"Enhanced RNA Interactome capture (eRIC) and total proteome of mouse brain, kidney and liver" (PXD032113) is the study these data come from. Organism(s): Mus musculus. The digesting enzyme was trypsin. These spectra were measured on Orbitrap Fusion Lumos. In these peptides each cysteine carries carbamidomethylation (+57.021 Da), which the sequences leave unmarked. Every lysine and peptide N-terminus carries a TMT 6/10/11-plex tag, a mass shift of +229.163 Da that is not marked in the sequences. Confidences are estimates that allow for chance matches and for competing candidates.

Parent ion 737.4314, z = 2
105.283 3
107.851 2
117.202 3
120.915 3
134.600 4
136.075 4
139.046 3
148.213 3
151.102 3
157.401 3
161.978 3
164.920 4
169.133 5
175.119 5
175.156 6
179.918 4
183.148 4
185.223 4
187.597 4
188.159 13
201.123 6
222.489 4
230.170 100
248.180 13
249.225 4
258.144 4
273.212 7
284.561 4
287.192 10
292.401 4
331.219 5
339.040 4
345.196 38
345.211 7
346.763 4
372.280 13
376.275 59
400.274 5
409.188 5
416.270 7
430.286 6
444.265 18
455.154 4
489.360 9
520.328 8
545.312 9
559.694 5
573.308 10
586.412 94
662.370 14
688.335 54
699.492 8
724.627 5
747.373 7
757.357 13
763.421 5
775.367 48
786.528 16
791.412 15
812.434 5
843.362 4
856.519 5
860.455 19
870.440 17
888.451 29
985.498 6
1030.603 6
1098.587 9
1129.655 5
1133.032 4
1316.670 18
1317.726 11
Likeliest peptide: DVEDSLPIK [99%]
Formula: C60[13C]8H114N12[15N]2O21
Calculated monoisotopic mass: 1472.8492 Da
Bonds covered: 8 of 8
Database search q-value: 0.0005
Neutral mass: 1472.848 Da
Peak annotations: 230.170 (cleaved tag), 586.412 (y3), 376.275 (y1), 688.335 (b4), 775.367 (b5), 345.196 (b1), 888.451 (b6), 860.455 (a6), 444.265 (b2), 870.440 (b6-18), 786.528 (y5), 757.357 (b5-18), 573.308 (b3), 489.360 (y2), 545.312 (a3), 1098.587 (b8), 699.492 (y4), 747.373 (a5), 416.270 (a2), 1030.603 (y7), 201.123 (int SL), 985.498 (b7), 1129.655 (y8)